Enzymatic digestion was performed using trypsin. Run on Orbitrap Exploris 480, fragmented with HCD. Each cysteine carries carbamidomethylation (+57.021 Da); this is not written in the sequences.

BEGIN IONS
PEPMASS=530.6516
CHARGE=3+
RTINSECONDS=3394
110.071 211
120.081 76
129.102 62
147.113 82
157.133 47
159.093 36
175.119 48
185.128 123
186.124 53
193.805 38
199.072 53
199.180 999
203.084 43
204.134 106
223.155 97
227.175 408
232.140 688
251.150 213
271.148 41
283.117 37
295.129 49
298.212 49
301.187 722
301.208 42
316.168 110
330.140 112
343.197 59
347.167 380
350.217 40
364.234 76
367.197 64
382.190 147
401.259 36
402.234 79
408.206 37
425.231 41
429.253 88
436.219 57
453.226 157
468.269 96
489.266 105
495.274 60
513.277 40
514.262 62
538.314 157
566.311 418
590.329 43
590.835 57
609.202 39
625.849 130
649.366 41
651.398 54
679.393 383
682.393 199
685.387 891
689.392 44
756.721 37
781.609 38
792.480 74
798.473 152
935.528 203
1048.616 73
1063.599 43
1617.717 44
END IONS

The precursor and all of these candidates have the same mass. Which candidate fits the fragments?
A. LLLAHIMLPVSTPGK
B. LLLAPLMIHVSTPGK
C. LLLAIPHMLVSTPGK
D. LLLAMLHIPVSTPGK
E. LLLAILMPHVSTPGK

D
The matched b and y ions number 13 for A, 9 for B, 9 for C, 16 for D and 9 for E.

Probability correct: 99%
Assigned peaks: y1 at 147.113, y2 at 204.134, y3 at 301.187, y4 at 402.234, y5 at 489.266, y7 at 685.387, y7++ at 343.197, y8 at 798.473, y9 at 935.528, y9++ at 468.269, y10 at 1048.616, y11++ at 590.329, y12++ at 625.849, y13++ at 682.393, b2 at 227.175, b7 at 792.480, y1-H2O at 129.102, y2-H2O at 186.124, a2 at 199.180, int. LA-CO at 157.133, int. LA at 185.128, int. AM at 203.084, int. LH-CO at 223.155, int. LH at 251.150, int. LLA at 298.212, int. LAM at 316.168, int. LHI at 364.234, int. MLH at 382.190, int. LLAM at 429.253, int. AMLH at 453.226, int. MLHI at 495.274, imm. H at 110.071, y11++ isotope at 590.835